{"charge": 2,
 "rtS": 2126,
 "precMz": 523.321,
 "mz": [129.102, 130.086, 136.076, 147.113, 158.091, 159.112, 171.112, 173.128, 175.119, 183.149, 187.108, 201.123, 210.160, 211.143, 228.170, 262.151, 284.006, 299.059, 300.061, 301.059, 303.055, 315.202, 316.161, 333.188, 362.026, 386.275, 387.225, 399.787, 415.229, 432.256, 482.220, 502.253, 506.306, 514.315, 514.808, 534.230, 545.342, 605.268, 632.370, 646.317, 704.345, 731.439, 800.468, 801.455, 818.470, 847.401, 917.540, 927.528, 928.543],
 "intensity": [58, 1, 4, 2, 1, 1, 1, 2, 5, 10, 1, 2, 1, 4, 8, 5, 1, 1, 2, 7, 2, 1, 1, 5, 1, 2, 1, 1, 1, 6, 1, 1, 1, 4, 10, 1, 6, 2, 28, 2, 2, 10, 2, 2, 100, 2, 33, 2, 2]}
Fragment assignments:
| m/z | ion |
|---|---|
| 175.12 | y(1) +R |
| 333.19 | y(3) +GT |
| 432.26 | y(4) +V |
| 545.34 | y(5) +I |
| 632.37 | y(6) +S |
| 731.44 | y(7) +V |
| 818.47 | y(8) +S |
| 917.54 | y(9) +V |
| 228.17 | b(2) +KV |
| 315.20 | b(3) +S |
| 158.09 | y(1)-NH3 |
| 316.16 | y(3)-NH3 |
| 415.23 | y(4)-NH3 |
| 800.47 | y(8)-H2O |
| 210.16 | b(2)-H2O |
| 211.14 | b(2)-NH3 |
| 514.32 | p-H2O²⁺ |
| 514.81 | p-NH3²⁺ |
| 159.11 | internal-VS-CO |
| 173.13 | internal-SI-CO |
| 187.11 | internal-VS |
| 201.12 | internal-SI |
| 387.23 | internal-SVSI |
Best candidate: KVSVSIVGTR
Confidence in the match: 99%
Monoisotopic mass: 1044.6291 Da | Share of listed intensity explained: 67% | Bonds covered: 8 of 9 | Protein match: Polyunsaturated fatty acid lipoxygenase ALOX15B (ALOX15B, O15296) | Organism: Homo sapiens | Neutral mass: 1044.627 Da

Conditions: The biological source of the sample is Homo sapiens. How were the ions fragmented? By HCD.